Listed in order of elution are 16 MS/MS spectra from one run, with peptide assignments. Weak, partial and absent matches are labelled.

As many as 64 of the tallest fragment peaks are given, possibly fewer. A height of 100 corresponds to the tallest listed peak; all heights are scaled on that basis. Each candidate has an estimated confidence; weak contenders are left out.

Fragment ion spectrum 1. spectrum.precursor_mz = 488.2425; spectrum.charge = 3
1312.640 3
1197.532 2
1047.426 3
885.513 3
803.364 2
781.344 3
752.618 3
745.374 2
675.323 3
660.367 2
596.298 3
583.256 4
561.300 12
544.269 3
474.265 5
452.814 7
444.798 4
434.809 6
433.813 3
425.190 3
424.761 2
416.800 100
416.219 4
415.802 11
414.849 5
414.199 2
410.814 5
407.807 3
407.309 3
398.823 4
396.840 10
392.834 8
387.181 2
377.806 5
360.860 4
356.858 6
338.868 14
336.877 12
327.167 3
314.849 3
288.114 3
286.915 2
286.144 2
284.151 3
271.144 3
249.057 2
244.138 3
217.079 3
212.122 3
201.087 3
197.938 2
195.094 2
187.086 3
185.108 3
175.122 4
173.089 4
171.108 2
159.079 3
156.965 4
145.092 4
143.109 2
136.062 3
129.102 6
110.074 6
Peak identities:
175.122 y1
474.265 y4
544.269 y5-NH3
561.300 y5
660.367 y6
803.364 b9
Matches:
- SKGEAGTGDVSEAVR: fairly high

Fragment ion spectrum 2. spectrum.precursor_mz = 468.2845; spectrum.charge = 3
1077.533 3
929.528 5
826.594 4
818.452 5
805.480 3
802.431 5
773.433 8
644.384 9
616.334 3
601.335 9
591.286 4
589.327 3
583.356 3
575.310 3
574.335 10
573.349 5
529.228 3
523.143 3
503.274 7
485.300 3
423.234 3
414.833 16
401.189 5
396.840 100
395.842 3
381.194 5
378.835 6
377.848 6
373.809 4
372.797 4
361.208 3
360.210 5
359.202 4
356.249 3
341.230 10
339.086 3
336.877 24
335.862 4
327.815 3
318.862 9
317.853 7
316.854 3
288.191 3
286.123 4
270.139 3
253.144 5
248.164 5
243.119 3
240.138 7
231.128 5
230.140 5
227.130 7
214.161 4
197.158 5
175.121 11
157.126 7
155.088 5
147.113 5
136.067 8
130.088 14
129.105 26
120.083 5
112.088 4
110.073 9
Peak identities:
112.088 imm(R-NH3)
130.088 y1-NH3
147.113 y1
248.164 y2
341.230 b3
573.349 a5
601.335 b5
929.528 b8
Matches:
- ALRPYAEKLITK: fairly high

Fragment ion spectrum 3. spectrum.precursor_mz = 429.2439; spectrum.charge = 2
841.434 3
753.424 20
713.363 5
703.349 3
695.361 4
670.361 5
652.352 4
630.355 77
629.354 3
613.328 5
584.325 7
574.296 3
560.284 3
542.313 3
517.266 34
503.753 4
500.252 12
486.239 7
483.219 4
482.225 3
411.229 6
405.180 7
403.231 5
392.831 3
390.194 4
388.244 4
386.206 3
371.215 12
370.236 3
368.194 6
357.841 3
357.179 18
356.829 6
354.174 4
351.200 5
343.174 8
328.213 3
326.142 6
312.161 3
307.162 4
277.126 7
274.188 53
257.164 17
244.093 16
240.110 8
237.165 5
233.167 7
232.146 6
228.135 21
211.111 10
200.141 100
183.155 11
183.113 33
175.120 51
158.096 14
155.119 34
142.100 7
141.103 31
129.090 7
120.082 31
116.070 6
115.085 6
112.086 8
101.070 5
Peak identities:
112.086 imm(R-NH3)
175.120 y1
200.141 a2
211.111 b2-NH3
228.135 b2
244.093 int(NE)
257.164 y2-NH3
274.188 y2
357.179 int(LNE)
386.206 y3-NH3
403.231 y3
500.252 y4-NH3
517.266 y4
613.328 y5-NH3
630.355 y5
Matches:
- NILNEVR: high

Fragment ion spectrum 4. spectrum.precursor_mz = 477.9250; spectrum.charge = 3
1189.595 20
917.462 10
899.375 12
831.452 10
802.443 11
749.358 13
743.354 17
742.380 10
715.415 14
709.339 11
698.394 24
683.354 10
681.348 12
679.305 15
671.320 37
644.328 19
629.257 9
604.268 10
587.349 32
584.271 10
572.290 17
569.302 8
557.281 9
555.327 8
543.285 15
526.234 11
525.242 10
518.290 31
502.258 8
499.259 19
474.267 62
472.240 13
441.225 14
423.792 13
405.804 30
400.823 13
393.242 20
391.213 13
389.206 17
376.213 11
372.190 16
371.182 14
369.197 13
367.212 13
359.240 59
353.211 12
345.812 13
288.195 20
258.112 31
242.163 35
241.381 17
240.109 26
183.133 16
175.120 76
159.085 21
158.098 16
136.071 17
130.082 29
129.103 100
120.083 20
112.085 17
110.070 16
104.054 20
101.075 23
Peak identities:
104.054 imm(M)
112.085 imm(R-NH3)
175.120 y1
359.240 y3
474.267 y4
587.349 y5
698.394 y6-NH3
715.415 y6
802.443 y7
Matches:
- LKEQMSQIDALR: high

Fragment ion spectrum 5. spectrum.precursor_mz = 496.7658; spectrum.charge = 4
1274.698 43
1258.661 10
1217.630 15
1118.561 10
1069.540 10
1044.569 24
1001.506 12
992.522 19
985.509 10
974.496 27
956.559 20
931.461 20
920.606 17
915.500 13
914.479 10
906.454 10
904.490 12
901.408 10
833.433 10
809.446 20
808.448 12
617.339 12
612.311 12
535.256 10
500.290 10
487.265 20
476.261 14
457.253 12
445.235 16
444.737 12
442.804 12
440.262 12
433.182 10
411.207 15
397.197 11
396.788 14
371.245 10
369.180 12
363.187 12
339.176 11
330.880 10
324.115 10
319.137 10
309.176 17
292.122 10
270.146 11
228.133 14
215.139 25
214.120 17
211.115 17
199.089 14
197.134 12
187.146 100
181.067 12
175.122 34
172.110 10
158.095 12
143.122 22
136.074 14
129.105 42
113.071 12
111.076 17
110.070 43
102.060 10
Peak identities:
110.070 imm(H)
136.074 imm(Y)
158.095 y1-NH3
175.122 y1
187.146 a2
214.120 int(GGV)
215.139 b2
228.133 int(VAG)
500.290 y4
931.461 y7-NH3
992.522 parent++
1274.698 y11
Matches:
- TIVAGMHGGVLYERPVER: low

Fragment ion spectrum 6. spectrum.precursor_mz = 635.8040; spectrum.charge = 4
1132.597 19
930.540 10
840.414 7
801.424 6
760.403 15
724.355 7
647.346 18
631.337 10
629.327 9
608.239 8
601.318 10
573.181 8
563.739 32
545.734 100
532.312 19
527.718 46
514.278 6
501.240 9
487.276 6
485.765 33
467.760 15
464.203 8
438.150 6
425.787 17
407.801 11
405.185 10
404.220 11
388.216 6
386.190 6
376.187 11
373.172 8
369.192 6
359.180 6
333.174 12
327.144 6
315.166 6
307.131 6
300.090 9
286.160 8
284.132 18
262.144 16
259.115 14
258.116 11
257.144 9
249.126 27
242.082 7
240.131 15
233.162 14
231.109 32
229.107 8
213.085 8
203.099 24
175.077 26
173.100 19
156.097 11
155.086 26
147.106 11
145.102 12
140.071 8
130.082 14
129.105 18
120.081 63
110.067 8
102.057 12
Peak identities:
102.057 imm(E)
120.081 imm(F)
129.105 y1-H2O
155.086 b2-H2O
262.144 y2
284.132 b3-H2O
404.220 y4
514.278 y10-H2O++
532.312 y5
629.327 y6-H2O
647.346 y6
930.540 y9
1132.597 y11
Matches:
- ATEFLDSDSGEQKSDGLLDKAADK: fairly high

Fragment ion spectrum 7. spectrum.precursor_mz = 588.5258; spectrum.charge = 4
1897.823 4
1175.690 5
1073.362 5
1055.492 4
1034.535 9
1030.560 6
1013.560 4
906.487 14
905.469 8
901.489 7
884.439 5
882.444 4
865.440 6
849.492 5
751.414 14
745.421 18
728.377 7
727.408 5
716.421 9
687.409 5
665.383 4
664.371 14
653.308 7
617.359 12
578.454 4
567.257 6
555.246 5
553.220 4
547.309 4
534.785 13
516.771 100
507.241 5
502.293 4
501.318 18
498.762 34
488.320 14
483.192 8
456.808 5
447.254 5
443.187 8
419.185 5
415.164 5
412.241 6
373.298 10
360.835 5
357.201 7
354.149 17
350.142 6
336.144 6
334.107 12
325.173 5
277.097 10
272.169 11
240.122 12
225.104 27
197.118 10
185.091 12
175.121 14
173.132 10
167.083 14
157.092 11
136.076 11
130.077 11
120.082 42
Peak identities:
120.082 imm(F)
136.076 imm(Y)
175.121 y1
225.104 b2
272.169 y2
354.149 b3
483.192 b4
501.318 y4
664.371 y5
751.414 y6
905.469 y8
1034.535 y9
1055.492 y19-NH3++
1073.362 b10-H2O
Matches:
- SHEEDSFSDGLLEGPSYTKPR: fairly high

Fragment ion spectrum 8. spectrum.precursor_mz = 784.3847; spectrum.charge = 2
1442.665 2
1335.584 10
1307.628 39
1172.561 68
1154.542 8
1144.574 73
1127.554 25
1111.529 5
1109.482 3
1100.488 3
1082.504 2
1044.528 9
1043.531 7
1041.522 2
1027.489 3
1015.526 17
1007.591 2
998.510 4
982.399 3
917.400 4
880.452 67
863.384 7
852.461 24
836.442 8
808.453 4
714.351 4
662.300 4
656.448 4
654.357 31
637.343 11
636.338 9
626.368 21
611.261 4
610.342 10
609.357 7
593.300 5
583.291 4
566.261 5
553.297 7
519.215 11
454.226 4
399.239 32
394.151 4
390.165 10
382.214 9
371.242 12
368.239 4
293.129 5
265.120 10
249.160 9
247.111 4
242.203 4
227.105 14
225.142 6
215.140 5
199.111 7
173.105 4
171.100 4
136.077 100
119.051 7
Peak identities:
136.077 imm(Y)
215.140 y2-H2O
227.105 int(EP)
371.242 a3
382.214 b3-NH3
390.165 int(PEY)
399.239 b3
626.368 a6
636.338 b6-H2O
637.343 b6-NH3
654.357 b6
852.461 a8
880.452 b8
1015.526 a9
1043.531 b9
1144.574 a10
1154.542 b10-H2O
1172.561 b10
Matches:
- RLEPGTPEYEYLT: fairly high

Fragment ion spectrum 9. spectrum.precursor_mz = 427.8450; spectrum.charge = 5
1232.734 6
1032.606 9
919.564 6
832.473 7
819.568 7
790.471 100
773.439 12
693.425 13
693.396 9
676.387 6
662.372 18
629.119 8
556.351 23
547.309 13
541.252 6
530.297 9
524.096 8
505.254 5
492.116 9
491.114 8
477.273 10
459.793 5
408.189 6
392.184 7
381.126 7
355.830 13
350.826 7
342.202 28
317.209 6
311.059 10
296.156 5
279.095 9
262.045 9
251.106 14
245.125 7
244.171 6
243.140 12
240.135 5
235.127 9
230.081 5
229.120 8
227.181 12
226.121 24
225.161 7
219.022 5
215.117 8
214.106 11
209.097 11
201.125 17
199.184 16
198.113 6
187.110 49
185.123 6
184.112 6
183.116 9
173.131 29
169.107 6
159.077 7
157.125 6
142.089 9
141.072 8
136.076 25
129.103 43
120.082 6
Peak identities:
129.103 y1-H2O
136.076 imm(Y)
199.184 a2
342.202 b3
392.184 int(LDY)
459.793 y8++
547.309 int(PHGVR)
556.351 y5
676.387 y6-NH3
693.425 y6
773.439 y7-NH3
790.471 y7
1032.606 y9
1232.734 y11
Matches:
- ILDYLADVTVNKPHGVRPK: fairly high

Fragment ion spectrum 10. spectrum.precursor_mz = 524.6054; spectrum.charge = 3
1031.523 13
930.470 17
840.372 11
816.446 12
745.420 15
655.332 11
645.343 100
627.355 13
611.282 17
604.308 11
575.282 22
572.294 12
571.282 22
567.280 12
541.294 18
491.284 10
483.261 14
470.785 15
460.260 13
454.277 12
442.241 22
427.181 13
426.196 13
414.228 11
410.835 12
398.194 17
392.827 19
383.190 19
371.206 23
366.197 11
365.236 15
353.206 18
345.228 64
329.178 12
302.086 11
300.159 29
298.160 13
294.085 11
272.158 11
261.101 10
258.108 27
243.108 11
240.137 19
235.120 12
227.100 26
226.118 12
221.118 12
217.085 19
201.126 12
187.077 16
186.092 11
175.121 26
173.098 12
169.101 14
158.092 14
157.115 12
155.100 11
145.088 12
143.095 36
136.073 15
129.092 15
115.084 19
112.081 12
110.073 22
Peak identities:
158.092 y1-NH3
175.121 y1
300.159 int(ADL)
345.228 y3
442.241 y4-H2O
460.260 y4
541.294 b6
571.282 y5-NH3
645.343 y6
930.470 y9
1031.523 y10
Matches:
- AAADLVTDAVGQDGLR: fairly high

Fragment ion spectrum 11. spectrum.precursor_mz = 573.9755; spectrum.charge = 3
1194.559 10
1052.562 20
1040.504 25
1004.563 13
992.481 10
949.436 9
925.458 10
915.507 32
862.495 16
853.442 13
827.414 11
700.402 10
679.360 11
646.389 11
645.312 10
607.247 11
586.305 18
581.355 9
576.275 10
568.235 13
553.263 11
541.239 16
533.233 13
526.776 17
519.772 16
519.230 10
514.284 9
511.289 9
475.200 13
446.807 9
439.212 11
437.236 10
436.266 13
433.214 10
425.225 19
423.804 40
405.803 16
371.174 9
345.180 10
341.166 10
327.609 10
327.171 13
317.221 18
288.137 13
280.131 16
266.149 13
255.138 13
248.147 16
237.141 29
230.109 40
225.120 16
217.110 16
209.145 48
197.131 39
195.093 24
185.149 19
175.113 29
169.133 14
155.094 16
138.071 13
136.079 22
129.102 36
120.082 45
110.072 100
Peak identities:
110.072 imm(H)
327.171 y3
526.776 b9++
915.507 b8
1052.562 b9
Matches:
- KLELMTQAHLVEPPN: low

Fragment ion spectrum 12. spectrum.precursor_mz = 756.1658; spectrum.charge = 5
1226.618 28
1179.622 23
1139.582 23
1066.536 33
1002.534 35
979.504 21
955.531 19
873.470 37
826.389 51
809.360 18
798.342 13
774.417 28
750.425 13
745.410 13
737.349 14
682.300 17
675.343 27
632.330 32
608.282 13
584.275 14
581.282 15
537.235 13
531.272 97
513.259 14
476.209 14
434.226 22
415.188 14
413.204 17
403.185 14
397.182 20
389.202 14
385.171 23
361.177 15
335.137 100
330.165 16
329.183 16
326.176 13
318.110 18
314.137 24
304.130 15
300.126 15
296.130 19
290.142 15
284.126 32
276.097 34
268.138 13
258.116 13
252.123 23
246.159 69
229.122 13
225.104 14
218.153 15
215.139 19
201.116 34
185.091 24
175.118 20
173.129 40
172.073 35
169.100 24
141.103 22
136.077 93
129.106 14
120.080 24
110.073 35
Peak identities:
110.073 imm(H)
120.080 imm(F)
175.118 y1
246.159 y2
284.126 int(PAD)
296.130 b6-NH3++
330.165 int(TVE)
361.177 y3
403.185 int(TSDV)
476.209 y4
608.282 b6
675.343 y6
737.349 b7-H2O
774.417 y7
809.360 b8-NH3
826.389 b8
873.470 y8
1002.534 y9
1139.582 y10
1226.618 y11
Matches:
- GLHNGEFAPATTSDVTVEIPADAEGASHEVVAKDDAR: fairly high

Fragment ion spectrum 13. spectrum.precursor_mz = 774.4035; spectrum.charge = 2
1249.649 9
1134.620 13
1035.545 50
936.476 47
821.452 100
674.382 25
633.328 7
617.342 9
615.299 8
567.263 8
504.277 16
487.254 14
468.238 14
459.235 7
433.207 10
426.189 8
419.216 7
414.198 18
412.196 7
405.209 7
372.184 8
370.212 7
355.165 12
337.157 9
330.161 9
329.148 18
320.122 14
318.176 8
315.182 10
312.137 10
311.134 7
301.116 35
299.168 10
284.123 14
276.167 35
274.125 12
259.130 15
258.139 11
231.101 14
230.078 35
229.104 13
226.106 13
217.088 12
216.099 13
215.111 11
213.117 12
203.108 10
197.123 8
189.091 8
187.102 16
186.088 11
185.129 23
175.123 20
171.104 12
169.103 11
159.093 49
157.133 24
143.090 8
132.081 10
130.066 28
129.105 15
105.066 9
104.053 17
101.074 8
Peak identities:
157.133 a2
185.129 b2
276.167 y2
299.168 b3
301.116 int(AND)
320.122 int(DFG)
329.148 int(NDV)
405.209 y3
414.198 b4
433.207 int(DFGI)
487.254 y4-NH3
504.277 y4
674.382 y6
821.452 y7
936.476 y8
1035.545 y9
1134.620 y10
1249.649 y11
Matches:
- LANDVVDFGIVETR: high

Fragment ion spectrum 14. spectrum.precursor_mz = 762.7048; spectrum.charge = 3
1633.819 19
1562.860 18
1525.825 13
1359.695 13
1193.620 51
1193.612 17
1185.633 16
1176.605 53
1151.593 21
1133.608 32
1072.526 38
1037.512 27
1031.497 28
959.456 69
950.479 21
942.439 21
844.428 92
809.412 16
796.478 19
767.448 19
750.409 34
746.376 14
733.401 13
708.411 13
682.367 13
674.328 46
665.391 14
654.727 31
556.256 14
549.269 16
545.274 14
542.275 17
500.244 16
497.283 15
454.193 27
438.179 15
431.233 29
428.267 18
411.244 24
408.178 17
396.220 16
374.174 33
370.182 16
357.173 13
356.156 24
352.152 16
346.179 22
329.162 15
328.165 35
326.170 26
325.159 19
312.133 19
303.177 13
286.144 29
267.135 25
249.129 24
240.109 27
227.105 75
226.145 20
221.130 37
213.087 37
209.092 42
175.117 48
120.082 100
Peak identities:
120.082 imm(F)
175.117 y1
303.177 y2
326.170 int(PDL)
328.165 int(PFT-H2O)
346.179 int(PFT)
431.233 y3
454.193 int(PGSPD)
542.275 y4-H2O
674.328 y5
844.428 y7
942.439 y8-NH3
959.456 y8
1072.526 y9
1185.633 y10
Matches:
- NTSPFTPGSPDLIDGLNEQQR: fairly high

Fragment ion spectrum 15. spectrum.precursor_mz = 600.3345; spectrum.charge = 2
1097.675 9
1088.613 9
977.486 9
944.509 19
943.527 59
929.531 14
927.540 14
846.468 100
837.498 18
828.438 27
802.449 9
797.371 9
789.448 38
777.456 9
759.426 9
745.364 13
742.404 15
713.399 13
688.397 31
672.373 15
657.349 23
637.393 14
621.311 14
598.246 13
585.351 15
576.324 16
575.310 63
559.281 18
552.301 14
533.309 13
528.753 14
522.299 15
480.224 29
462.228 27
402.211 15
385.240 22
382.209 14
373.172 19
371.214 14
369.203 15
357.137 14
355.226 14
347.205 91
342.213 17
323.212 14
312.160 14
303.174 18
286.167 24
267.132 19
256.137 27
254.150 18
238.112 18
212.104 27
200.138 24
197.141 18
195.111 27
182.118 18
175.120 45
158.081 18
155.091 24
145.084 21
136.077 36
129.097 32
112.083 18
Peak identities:
175.120 y1
347.205 y3
462.228 y4
575.310 y5
688.397 y6
789.448 y7
846.468 y8
943.527 y9
Matches:
- (ac)-TIPGTILDTAR: high

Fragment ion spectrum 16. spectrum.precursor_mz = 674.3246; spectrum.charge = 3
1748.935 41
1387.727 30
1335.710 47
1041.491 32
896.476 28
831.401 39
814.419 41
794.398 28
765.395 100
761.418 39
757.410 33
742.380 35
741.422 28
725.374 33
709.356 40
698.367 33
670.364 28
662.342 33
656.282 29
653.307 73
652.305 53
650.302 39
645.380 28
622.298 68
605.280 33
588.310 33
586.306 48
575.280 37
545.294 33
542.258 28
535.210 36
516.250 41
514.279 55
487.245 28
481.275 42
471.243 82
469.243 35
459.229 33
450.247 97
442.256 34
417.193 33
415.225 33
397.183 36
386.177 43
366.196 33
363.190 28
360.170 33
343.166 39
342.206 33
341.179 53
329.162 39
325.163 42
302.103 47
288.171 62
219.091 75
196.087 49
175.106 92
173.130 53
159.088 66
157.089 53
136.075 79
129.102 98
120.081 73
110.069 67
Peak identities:
120.081 imm(F)
450.247 y3
652.305 y5
765.395 y6
1387.727 y12-H2O
Matches:
- NGEWEIVEGLEISDFQR: low

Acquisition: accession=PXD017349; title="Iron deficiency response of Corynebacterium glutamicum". Sample species: Corynebacterium glutamicum ATCC 13032. Peptides were generated by digestion with trypsin. Spectrometer: TripleTOF 6600.